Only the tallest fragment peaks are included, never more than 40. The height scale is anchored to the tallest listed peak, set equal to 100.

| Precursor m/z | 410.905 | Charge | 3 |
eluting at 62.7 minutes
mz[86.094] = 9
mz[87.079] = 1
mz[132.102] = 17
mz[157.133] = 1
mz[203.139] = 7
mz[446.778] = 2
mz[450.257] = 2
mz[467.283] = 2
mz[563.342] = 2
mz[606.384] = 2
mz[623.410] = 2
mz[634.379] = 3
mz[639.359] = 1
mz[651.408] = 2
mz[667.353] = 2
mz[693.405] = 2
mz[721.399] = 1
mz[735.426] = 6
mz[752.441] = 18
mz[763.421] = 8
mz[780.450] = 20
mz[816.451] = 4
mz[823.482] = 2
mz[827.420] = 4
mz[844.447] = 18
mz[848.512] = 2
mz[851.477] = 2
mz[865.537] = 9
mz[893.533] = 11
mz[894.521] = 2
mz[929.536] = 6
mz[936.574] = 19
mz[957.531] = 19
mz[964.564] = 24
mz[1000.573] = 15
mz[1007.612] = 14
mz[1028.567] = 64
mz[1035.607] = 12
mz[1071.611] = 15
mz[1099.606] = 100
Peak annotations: b10 1099.606, b9 1028.567, b9-CH4SO 964.564, b7-CH4SO 780.450, b8 957.531, b7 844.447, y1 132.102, a9 1000.573, a10 1071.611, b10-CH4SO 1035.607, b8-CH4SO 893.533, immonium L/I 86.094, y2 203.139, a8 929.536, b7-NH3 827.420, a7 816.451, b6-CH4SO 651.408, b4-CH4SO 467.283
Peptide call: RM(ox)ARLAELAAL
How sure: 90%
Bond coverage: 4 of 10
Source protein: Ankyrin repeat and LEM domain-containing protein 2 (ANKLE2, Q86XL3)
Position in protein: 928-938
Taxon: Homo sapiens
Order not shown by the fragments: R1-E7

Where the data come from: Species of origin: Homo sapiens. Recorded for this sample: run type: fraction series; strain: SK-N-MC expressing HLA-A*02:01; material: cells; health: Ewing sarcoma; treatment: untreated; extract: HLA class I peptides (bb7.2 immunoprecipitation); fraction: 8. No enzymatic digestion preceded the measurement of these peptides. Instrument used: Orbitrap Fusion.